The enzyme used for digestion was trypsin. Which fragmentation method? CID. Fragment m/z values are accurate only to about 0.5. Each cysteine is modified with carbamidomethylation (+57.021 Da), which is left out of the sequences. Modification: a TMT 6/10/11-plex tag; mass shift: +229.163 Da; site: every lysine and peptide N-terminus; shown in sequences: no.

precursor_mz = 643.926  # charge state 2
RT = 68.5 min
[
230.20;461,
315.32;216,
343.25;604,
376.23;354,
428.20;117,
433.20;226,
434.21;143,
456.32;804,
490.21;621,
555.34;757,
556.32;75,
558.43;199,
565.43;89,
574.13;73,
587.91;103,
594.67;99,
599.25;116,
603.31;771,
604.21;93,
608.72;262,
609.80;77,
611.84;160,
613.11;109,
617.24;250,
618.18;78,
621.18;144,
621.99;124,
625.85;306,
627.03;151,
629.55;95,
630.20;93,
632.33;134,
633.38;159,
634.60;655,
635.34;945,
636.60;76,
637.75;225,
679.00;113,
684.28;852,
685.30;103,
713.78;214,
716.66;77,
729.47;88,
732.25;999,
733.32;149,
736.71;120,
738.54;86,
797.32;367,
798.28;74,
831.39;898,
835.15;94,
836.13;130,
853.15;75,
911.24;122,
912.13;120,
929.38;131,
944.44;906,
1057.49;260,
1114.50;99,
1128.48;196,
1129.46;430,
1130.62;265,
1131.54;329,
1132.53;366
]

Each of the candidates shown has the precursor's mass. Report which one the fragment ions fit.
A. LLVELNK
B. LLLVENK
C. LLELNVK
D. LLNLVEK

Choose A, LLVELNK. Matched ions (b and y): 12 for A, 8 for B, 6 for C and 7 for D.

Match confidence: near certain, 99%
Peak assignments:
y1 +K 376.23
y2 +N 490.21
y3 +L 603.31
y4 +E 732.25
y5 +V 831.39
y6 +L 944.44
b1 +L 343.25
b2 +L 456.32
b3 +V 555.34
b4 +E 684.28
b5 +L 797.32
a1 315.32
a2 428.20
p-H2O 2+ 634.60
b3 isotope 556.32
y3 isotope 604.21
b4 isotope 685.30
y4 isotope 733.32
b5 isotope 798.28